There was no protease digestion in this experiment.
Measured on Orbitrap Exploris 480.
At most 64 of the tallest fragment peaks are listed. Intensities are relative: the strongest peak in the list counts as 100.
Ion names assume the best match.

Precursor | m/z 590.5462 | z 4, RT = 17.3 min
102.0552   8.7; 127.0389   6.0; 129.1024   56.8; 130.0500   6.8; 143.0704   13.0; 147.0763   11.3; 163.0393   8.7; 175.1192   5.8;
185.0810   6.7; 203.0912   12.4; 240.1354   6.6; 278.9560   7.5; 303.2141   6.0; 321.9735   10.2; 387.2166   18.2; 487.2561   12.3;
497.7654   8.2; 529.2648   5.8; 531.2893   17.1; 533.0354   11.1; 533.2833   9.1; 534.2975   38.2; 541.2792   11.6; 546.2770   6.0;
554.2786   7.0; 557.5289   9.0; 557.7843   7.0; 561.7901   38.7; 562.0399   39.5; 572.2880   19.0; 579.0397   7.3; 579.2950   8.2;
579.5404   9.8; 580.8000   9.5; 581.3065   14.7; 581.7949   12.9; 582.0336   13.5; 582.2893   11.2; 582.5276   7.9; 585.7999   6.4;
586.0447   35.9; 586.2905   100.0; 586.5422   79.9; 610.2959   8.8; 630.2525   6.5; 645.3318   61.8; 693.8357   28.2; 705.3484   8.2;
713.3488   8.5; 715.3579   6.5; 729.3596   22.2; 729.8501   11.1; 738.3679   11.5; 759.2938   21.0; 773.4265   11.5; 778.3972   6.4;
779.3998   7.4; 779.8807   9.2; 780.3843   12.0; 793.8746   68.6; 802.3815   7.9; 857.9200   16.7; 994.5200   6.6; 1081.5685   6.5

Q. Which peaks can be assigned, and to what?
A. 147.0763 (y1 +Q) | 531.2893 (y4 +ERV) | 645.3318 (y5 +N) | 773.4265 (y6 +K) | 387.2166 (y6 2+) | 487.2561 (y8 2+ +AE) | 534.2975 (y13 3+) | 533.0354 (y17 4+) | 561.7901 (y18 4+ +D) | 630.2525 (b5) | 759.2938 (b6 +E) | 693.8357 (b11 2+) | 729.3596 (b12 2+ +A) | 793.8746 (b13 2+ +E) | 857.9200 (b14 2+ +K) | 572.2880 (b14 3+) | 610.2959 (b15 3+ +N) | 705.3484 (b17 3+ +ER) | 738.3679 (b18 3+ +V) | 130.0500 (y1-NH3) | 185.0810 (b3-H2O 2+) | 586.0447 (precursor-H2O 4+) | 586.2905 (precursor-NH3 4+) | 102.0552 (Imm-E) | 533.2833 (y17 4+ isotope) | 562.0399 (y18 4+ isotope) | 586.5422 (precursor-NH3 4+ isotope)

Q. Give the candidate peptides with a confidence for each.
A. DDRNEEKRITEAEKNERVQ
How sure: confident